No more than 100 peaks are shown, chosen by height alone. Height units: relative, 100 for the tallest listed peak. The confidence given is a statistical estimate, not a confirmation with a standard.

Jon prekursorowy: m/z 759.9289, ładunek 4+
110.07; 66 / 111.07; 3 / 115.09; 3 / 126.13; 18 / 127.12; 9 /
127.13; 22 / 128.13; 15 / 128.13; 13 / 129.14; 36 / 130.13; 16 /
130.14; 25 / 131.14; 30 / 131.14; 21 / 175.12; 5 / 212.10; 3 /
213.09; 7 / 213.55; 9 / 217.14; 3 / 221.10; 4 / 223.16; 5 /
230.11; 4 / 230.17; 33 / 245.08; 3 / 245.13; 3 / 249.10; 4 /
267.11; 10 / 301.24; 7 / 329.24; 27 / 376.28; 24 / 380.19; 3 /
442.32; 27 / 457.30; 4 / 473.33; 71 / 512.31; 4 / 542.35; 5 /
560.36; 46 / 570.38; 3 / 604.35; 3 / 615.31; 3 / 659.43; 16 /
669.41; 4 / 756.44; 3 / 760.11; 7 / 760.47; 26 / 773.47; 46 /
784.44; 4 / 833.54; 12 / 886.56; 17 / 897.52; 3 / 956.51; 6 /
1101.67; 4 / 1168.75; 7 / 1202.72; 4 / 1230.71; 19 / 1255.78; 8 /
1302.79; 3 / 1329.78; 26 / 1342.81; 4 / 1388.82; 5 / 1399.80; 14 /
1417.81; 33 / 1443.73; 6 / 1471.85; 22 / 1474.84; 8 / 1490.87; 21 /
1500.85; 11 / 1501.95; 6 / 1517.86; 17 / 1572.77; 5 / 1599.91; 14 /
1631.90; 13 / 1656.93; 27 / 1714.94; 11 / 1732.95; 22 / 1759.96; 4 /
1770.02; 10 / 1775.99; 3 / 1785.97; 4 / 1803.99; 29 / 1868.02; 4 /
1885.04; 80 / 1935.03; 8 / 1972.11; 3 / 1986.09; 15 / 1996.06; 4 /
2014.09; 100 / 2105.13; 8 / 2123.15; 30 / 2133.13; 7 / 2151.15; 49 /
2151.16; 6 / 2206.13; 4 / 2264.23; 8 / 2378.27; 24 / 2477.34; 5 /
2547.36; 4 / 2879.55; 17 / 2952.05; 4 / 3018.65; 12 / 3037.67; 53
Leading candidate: [TMT6plex]-VIPSANK[TMT6plex]SSEQGLDEHINVSPK[TMT6plex]
Estimated confidence: 99%
Elemental formula: C124[13C]12H225N32[15N]3O42; Precursor mass error: +0.2 ppm; Source protein: Sciellin (SCEL, O95171); Position in protein: 456-477; Taxon: Homo sapiens
Fragment matches:
376.28,y1
473.33,y2
560.36,y3
659.43,y4
773.47,y5
886.56,y6
512.31,y7^2+
329.24,b1
442.32,b2
1168.75,b7
1255.78,b8
1342.81,b9
1471.85,b10
1599.91,b11
1656.93,b12
1770.02,b13
1885.04,b14
2014.09,b15
2151.15,b16
2264.23,b17
2378.27,b18
2477.34,b19
542.35,y3-18
756.44,y5-17
1868.02,b14-17
1996.06,b15-18
2133.13,b16-18
2547.36,b20-17
301.24,a1
1986.09,a15
2123.15,a16
245.08,internal DE
249.10,internal EH-18
267.11,internal EH
380.19,internal EHI
110.07,imm H
230.17,tag ion
126.13,reporter
127.12,reporter
127.13,reporter
128.13,reporter
128.13,reporter
129.14,reporter
130.13,reporter
130.14,reporter
131.14,reporter
131.14,reporter
111.07,imm H M+1

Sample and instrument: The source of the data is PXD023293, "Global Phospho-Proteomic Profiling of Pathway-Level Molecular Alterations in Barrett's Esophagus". Sample organism: Homo sapiens. Sample conditions: material: esophageal biopsy; multiplexed: Barrett's esophagus, paired adjacent normal and non-Barrett's control biopsies. For digestion, trypsin was used. Spectrometer: Q Exactive HF-X. Fragment m/z values are singly charged equivalents where a charge could be assigned, and as recorded otherwise.